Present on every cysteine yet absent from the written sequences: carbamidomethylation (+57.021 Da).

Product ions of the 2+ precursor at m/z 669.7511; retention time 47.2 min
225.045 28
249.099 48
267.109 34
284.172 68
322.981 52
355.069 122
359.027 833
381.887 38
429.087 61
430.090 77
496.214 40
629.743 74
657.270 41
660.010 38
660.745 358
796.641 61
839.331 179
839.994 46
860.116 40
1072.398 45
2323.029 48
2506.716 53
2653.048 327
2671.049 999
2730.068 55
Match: EHESCCHDHK
Probability correct: 60%
Also possible: -
Precursor neutral mass: 1337.488 Da
Matched peaks: y2 = 284.172, y8 = 1072.398, b2 = 267.109, b2-H2O = 249.099, p-H2O++ = 660.745

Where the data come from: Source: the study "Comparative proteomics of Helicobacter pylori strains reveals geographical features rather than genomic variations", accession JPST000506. Enzyme used for proteolysis: trypsin.